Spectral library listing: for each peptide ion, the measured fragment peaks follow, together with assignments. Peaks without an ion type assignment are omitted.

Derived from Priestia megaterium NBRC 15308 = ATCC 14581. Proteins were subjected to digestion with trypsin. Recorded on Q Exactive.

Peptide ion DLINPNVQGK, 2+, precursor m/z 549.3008
84.045 6 Q-NH3 immonium
84.081 15 K-NH3 immonium
86.097 98 L/I immonium
88.040 4 a(1)
101.071 3 Q immonium
129.102 13 y(1)-H2O
130.086 3 y(1)-NH3
147.113 8 y(1)
186.123 2 y(2)-H2O
187.108 2 y(2)-NH3
201.123 100 a(2)
204.134 8 y(2)
211.107 4 b(2)-H2O
212.103 10 int(NP)
214.118 1 int(NV)
228.134 8 int(IN)
229.118 43 b(2)
311.171 4 int(PNV)
314.181 3 y(3)-H2O
315.166 5 y(3)-NH3
321.681 5 y(6)^2
324.193 2 b(3)-H2O
332.191 4 y(3)
431.260 4 y(4)
439.228 3 int(INPN)
545.299 2 y(5)
642.357 16 y(6)
756.401 1 y(7)
How sure: 99%

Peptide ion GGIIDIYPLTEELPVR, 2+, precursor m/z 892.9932
136.076 6 Y immonium
143.118 4 int(GI-CO)
169.133 2 int(PV-CO)
171.112 3 int(GI)
175.119 7 y(1)
183.149 2 int(PL-CO)
197.128 2 int(PV)
200.139 8 a(3)
201.124 4 int(ID-CO)
211.144 2 int(PL)
228.134 20 b(3)
229.118 5 int(ID)
313.223 8 a(4)
341.218 4 b(4)
342.200 4 int(IID)
354.212 5 y(3)-NH3
371.238 12 y(3)
428.250 10 a(5)
438.235 5 b(5)-H2O
456.245 12 b(5)
467.294 2 y(4)-NH3
484.324 23 y(4)
570.273 3 int(PLTEE)
613.367 9 y(5)
683.360 3 int(PLTEEL)
742.407 3 y(6)
843.456 7 y(7)
956.542 4 y(8)
1053.593 100 y(9)
1198.648 7 y(10)-H2O
1216.658 51 y(10)
1329.737 11 y(11)
1444.767 13 y(12)
How sure: 99%

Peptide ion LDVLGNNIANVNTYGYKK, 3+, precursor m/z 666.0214
147.113 12 y(1)
172.071 26 int(GN)
185.164 26 int(VL-CO)
186.088 10 int(AN)
187.108 18 int(DV-CO)
193.097 10 int(YG-CO)
200.139 20 int(NI-CO)
201.123 43 a(2)
213.160 10 int(VL)
215.102 10 int(DV)
221.092 6 int(YG)
228.135 7 int(NI)
229.094 11 int(NN)
229.118 80 b(2)
275.208 16 y(2)
285.155 10 int(LGN)
286.114 27 int(GNN)
292.166 12 int(YK)
300.191 9 a(3)
310.173 6 b(3)-H2O
328.186 39 b(3)
371.204 9 y(6)-H2O^2
399.197 16 int(LGNN)
436.181 6 int(NTYG)
438.273 7 y(3)
478.230 13 int(VNTY)
495.295 38 y(4)
658.356 23 y(5)
759.407 19 y(6)
856.421 8 y(7)-NH3
873.443 37 y(7)
972.514 23 y(8)
1069.536 12 y(9)-NH3
1086.556 43 y(9)
1139.590 7 y(10)-H2O
1140.570 19 y(10)-NH3
1157.592 100 y(10)
1270.688 12 y(11)
1484.748 13 b(14)-NH3
How sure: 99%